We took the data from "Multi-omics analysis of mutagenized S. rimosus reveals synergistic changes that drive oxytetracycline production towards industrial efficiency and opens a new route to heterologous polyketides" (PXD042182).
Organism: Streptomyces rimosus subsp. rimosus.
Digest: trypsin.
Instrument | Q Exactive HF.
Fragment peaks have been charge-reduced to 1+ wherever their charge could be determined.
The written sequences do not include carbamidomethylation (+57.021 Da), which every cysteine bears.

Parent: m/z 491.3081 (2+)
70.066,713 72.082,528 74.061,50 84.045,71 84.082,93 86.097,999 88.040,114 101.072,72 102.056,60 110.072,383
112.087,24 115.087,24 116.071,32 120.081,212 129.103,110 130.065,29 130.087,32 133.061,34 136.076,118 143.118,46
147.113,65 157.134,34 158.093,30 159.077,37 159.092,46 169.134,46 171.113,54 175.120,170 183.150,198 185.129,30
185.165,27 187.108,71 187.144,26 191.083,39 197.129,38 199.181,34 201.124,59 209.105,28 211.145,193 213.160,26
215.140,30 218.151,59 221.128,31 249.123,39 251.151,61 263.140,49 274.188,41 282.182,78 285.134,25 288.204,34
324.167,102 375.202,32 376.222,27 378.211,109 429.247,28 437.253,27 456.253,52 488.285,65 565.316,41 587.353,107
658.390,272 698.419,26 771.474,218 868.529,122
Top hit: LPLAVIAER
Est. probability: 0.99
Matched intensity: 61%
Bonds covered: 7 of 8
Source protein: Uncharacterized protein (SRIMR7_26115, A0ABY3Z5M5)
Position in protein: 89-97
Protein's organism: Streptomyces rimosus
Precursor neutral mass: 980.602 Da
Order not fixed by the main ion series: A7-E8
Peak assignments:
175.120	y1+
375.202	y3+
488.285	y4+
587.353	y5+
658.390	y6+
771.474	y7+
868.529	y8+
211.145	b2+
158.093	y1-NH3+
183.150	a2+
143.118	internal AV-CO
157.134	internal LA-CO
171.113	internal AV
185.129	internal LA
185.165	internal VI-CO
213.160	internal VI
282.182	internal PLA
70.066	imm P
72.082	imm V
84.045	imm E-H2O
86.097	imm L/I
102.056	imm E
112.087	imm R-NH3